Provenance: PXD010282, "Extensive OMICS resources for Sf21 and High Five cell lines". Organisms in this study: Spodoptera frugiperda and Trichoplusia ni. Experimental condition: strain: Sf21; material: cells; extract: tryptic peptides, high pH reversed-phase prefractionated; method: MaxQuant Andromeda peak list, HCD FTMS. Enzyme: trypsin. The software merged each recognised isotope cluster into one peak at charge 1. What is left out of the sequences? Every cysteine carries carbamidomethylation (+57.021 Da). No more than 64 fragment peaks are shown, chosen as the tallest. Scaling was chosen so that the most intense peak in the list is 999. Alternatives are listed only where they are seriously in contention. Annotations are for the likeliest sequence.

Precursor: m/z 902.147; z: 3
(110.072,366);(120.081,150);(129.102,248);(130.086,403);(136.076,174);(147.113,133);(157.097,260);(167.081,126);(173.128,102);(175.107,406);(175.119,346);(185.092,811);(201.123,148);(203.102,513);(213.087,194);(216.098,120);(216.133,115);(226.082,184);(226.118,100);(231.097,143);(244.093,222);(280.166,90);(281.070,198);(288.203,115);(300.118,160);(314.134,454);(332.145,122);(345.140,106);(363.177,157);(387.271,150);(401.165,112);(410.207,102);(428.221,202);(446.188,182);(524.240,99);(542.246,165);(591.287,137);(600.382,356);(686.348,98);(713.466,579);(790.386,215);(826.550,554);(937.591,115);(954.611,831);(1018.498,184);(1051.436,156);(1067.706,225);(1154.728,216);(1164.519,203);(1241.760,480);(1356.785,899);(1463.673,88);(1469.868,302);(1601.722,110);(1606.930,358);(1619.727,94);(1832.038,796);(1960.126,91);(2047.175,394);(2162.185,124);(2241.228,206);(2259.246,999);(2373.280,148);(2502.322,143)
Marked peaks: 175.119 (y1 +R), 288.203 (y2 +L), 387.271 (y3 +V), 600.382 (y5 +NV), 713.466 (y6 +L), 826.550 (y7 +L), 954.611 (y8 +Q), 1154.728 (y10 +SI), 1241.760 (y11 +S), 1356.785 (y12 +D), 1469.868 (y13 +I), 1606.930 (y14 +H), 1832.038 (y16 +PQ), 1960.126 (y17 +K), 2047.175 (y18 +S), 2162.185 (y19 +D), 2259.246 (y20 +P), 2373.280 (y21 +N), 2502.322 (y22 +E), 203.102 (b2 +TT), 332.145 (b3 +E), 446.188 (b4 +N), 1463.673 (b13), 937.591 (y8-17), 2241.228 (y20-18), 185.092 (b2-18), 314.134 (b3-18), 1619.727 (b15-18), 175.107 (a2), 173.128 (int SI-28), 201.123 (int SI), 213.087 (int PD), 216.098 (int EN-28), 216.133 (int SK), 226.082 (int EN-18), 226.118 (int PQ), 231.097 (int TE), 244.093 (int EN), 300.118 (int PDS), 345.140 (int TEN), 363.177 (int PQH), 591.287 (int PQHID), 110.072 (imm(H))
Ranked matches: {"TTENPDSKPQHIDSSIQLLNVVLR": 0.99}
Elemental formula: C116H194N34O40
Calculated mass: 2703.4192 Da
Intensity explained: 78%
Cleavages seen: 19 of 23
Order taken from the database: P9-Q10, S15-I16, N20-V21